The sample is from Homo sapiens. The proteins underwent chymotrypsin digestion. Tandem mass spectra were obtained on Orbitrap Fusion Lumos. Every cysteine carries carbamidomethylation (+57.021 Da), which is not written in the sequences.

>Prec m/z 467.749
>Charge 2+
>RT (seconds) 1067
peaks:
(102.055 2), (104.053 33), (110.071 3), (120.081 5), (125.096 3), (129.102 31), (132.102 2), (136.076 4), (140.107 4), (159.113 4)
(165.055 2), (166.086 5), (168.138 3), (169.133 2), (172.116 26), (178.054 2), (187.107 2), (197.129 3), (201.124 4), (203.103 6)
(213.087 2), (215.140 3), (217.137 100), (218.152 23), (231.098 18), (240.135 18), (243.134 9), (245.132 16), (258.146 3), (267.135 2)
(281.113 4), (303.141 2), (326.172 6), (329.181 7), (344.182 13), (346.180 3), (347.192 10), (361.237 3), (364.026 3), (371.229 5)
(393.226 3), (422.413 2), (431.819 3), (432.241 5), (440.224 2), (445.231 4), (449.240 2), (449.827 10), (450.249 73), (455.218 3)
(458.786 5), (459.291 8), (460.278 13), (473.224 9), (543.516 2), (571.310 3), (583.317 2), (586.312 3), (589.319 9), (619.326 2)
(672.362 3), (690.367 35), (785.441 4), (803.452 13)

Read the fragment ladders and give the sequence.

At charge 2+, a precursor m/z of 467.749 gives a neutral mass of 933.483 Da.

The y series goes from the C-terminus, and its starting value is water plus a proton (19.018):
y2 218.152: +199.134 = a gap that fits A + K (order open)
y3 347.192: +129.040 = E
y4 460.278: +113.086 = L/I
y5 589.319: +129.041 = E
y6 690.367: +101.048 = T
y7 803.452: +113.085 = L/I
Interval from the last y ion to the full peptide (MH+): 131.04 = M

The b-ion series, read from the N-terminus, with a start of 1.007 (one proton):
b2 245.132: +244.125 = a gap that fits F + P, or L/I + M (order open)
b3 346.180: +101.048 = T

Putting the steps together: MLTELE{199.134}. This is not a full sequence. L = Leu or Ile.

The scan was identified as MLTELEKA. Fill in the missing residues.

199.134: KA, 199.132 by calculation
Whole peptide: calculated 933.484 Da, measured 933.483.

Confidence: 99%
Interpreted peaks: 102.06 immonium E; 104.05 immonium M; 197.13 internal LT-H2O; 201.12 y2-NH3; 203.10 internal TE-CO; 213.09 internal TE-H2O; 215.14 internal LT; 217.14 a2; 218.15 y2; 231.10 internal TE; 240.14 internal EK-H2O; 243.13 internal EL; 245.13 b2; 258.15 internal EK; 326.17 internal LTE-H2O; 329.18 y3-H2O; 344.18 internal LTE; 346.18 b3; 347.19 y3; 371.23 internal LEK; 393.23 y7-H2O²⁺; 460.28 y4; 473.22 internal TELE; 571.31 y5-H2O; 589.32 y5; 672.36 y6-H2O; 690.37 y6; 785.44 y7-H2O; 803.45 y7